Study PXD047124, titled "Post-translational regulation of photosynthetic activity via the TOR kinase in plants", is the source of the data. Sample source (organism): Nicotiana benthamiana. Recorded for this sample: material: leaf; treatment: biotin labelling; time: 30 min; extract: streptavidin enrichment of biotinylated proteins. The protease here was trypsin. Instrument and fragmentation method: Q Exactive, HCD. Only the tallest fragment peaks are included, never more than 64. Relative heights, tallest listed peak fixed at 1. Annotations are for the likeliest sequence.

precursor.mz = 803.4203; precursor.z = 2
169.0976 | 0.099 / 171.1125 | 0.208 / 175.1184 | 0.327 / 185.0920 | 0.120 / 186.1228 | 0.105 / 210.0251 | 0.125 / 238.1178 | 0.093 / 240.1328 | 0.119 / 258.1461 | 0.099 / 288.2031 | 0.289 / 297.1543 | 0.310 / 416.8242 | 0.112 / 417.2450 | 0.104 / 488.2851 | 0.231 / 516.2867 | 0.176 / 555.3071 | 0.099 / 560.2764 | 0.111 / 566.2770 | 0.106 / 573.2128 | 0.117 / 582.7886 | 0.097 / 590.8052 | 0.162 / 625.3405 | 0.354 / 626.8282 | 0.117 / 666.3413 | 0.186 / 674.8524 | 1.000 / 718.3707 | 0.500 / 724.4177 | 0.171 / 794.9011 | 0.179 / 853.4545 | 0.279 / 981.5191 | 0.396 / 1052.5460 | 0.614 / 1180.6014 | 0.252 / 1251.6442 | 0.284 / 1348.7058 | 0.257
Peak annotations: 175.1184 y1 +R; 288.2031 y2 +L; 417.2450 y3 +E; 488.2851 y4 +A; 724.4177 y6 +VH; 853.4545 y7 +E; 1052.5460 y9 +AQ; 1180.6014 y10 +Q; 590.8052 y10²⁺; 1251.6442 y11 +A; 1348.7058 y12 +P; 674.8524 y12²⁺; 718.3707 y13²⁺ +S; 171.1125 b2 +VA; 258.1461 b3 +S; 625.3405 b7; 981.5191 b10 +QEV; 666.3413 y12-NH3²⁺; 240.1328 b3-H2O; 794.9011 p-NH3²⁺; 169.0976 internal-PA; 185.0920 internal-SP; 297.1543 internal-PAQ
Possible peptides:
  VASPAQAQEVHAELR (high, 99%)
Mods: none | Chemical formula: C68H112N22O23 | Monoisotopic mass: 1604.8271 Da | Precursor mass error: -0.6 ppm | Explained intensity: 84% | Cleavages seen: 13 of 14 | Order not fixed by the main ion series: V1-A2